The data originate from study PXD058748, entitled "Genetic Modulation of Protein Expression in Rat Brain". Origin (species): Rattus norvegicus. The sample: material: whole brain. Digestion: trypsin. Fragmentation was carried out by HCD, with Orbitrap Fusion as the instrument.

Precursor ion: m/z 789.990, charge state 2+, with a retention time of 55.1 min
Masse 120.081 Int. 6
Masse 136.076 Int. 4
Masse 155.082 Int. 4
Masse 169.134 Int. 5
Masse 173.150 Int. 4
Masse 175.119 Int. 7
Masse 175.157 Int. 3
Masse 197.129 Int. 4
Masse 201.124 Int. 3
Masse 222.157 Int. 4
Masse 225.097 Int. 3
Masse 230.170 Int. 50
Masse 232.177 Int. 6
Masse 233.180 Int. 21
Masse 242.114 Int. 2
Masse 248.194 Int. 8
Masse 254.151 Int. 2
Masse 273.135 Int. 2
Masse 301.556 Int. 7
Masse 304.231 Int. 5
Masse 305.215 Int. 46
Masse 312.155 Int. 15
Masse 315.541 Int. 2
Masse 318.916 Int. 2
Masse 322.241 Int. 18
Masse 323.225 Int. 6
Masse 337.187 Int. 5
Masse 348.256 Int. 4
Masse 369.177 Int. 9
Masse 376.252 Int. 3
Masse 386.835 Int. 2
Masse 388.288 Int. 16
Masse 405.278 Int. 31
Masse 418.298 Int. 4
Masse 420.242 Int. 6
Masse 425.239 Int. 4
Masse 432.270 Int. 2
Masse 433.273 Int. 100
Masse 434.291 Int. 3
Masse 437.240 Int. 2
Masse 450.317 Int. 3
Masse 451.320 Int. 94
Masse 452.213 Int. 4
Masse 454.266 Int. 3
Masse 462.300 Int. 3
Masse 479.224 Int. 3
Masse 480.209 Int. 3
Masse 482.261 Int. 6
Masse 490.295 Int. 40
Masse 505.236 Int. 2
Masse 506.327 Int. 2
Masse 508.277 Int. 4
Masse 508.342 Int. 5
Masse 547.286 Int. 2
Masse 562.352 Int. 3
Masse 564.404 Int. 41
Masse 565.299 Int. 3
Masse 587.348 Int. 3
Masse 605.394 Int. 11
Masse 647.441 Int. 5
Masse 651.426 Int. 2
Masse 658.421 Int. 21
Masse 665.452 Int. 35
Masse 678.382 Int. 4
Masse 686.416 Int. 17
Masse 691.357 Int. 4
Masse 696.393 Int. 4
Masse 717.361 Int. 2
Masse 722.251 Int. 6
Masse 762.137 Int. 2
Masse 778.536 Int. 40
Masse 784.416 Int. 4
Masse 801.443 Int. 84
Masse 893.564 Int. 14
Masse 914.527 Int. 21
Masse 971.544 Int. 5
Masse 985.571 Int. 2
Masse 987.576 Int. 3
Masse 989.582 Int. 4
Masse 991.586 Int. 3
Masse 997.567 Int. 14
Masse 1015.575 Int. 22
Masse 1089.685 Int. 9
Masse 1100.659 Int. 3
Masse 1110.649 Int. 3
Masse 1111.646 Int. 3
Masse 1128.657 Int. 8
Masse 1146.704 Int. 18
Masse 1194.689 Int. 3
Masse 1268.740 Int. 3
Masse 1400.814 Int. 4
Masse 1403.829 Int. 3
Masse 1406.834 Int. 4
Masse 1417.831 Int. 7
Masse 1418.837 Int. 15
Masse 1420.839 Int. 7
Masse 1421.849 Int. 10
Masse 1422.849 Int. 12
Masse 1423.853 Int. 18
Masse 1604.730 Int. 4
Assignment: [+304.2071]-QGPVDLTLK[+304.2071] [0.99]
Mods: a TMTpro tag on the N-terminus and a TMTpro tag on K9
Molecular formula: C59[13C]14H125N13[15N]4O20
Intensity explained: 65%
Cleavages seen: 8 of 8
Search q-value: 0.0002
What each peak is: 155.082 (int(GP)) | 169.134 (int(PV-CO)) | 197.129 (int(PV)) | 254.151 (int(GPV)) | 305.215 (intact tag) | 312.155 (int(PVD)) | 369.177 (int(GPVD)) | 405.278 (a1+) | 425.239 (int(PVDL)) | 433.273 (b1+) | 434.291 (y1-NH3+) | 451.320 (y1+) | 462.300 (a2+) | 490.295 (b2+) | 564.404 (y2+) | 587.348 (b3+) | 647.441 (y3-H2O+) | 658.421 (a4+) | 665.452 (y3+) | 686.416 (b4+) | 778.536 (y4+) | 784.416 (b5-NH3+) | 801.443 (b5+) | 893.564 (y5+) | 914.527 (b6+) | 987.576 (a7+) | 997.567 (b7-H2O+) | 1015.575 (b7+) | 1089.685 (y7+) | 1100.659 (a8+) | 1110.649 (b8-H2O+) | 1111.646 (b8-H2O+ 13C) | 1128.657 (b8+) | 1146.704 (y8+)